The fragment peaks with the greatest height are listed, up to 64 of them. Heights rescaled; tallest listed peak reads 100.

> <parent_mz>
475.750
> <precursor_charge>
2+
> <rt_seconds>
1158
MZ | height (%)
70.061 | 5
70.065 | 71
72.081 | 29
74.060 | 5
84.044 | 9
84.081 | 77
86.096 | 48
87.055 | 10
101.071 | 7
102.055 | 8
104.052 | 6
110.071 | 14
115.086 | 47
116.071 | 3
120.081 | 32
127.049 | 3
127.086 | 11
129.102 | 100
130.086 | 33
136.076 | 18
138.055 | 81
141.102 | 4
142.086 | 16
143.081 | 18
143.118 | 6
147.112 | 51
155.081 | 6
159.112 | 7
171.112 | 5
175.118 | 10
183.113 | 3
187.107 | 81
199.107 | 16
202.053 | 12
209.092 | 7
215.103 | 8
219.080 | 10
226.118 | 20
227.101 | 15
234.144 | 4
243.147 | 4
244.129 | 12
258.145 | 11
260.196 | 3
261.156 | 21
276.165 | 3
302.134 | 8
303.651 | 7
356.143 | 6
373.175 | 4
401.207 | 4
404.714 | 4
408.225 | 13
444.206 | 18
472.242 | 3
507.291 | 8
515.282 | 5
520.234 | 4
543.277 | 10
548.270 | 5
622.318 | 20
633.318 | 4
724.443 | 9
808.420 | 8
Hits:
* AAK[+58.0055]DVFNK: 75%
* something unlisted: 25%
Precursor neutral mass: 949.485 Da
Identified fragments: y1-H2O (129.10), imm(K-NH3) (84.08), y1 (147.11), a2 (115.09), y1-NH3 (130.09), imm(F) (120.08), imm(V) (72.08), y2 (261.16), y5 (622.32), b2 (143.08), b4 (444.21), y3 (408.23), y2-NH3 (244.13), b5 (543.28), imm(N) (87.06), y4 (507.29), y6 (808.42), internal K[+58.0055]DVF (548.27), a5 (515.28), y2-H2O (243.15), y6^2+ (404.71), internal AK[+58.0055]DV (472.24)

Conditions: The study's record names Caenorhabditis elegans and Homo sapiens. Proteins were proteolysed with trypsin. Acquired on Q Exactive HF with HCD.